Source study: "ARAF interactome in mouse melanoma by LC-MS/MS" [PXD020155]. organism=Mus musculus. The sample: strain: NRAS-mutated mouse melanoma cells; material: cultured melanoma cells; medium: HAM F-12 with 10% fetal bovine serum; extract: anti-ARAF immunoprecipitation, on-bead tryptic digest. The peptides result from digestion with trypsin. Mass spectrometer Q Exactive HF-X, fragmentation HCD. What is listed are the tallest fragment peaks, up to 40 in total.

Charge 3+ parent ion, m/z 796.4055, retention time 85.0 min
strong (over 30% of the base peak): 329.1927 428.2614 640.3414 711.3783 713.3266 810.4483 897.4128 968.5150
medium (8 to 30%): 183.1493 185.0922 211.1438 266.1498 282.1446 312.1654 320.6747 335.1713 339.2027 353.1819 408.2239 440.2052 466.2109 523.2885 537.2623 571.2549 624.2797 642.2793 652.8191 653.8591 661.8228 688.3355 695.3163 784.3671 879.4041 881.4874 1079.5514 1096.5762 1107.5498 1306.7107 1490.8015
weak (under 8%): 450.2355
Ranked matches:
* [Acetyl]-AAPPASMSAAPSPLQSAVAPDVPGR, near certain, 98%
Precursor error: -0.2 ppm; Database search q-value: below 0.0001; Protein's organism: Mus musculus; Measured neutral mass: 2386.195 Da
Explained peaks:
* 329.1927 = y3+
* 428.2614 = y4+
* 640.3414 = y6+
* 320.6747 = y6++
* 711.3783 = y7+
* 810.4483 = y8+
* 881.4874 = y9+
* 968.5150 = y10+
* 1096.5762 = y11+
* 1306.7107 = y13+
* 653.8591 = y13++
* 1490.8015 = y15+
* 185.0922 = b2+
* 282.1446 = b3+
* 450.2355 = b5+
* 537.2623 = b6+
* 897.4128 = b10+
* 312.1654 = y3-NH3+
* 1079.5514 = y11-NH3+
* 879.4041 = b10-H2O+
* 183.1493 = internal PL-CO
* 211.1438 = internal PL
* 266.1498 = internal APP
* 339.2027 = internal PLQ
* 353.1819 = internal PPAS
* 523.2885 = internal PSPLQ
* 571.2549 = internal PPASMS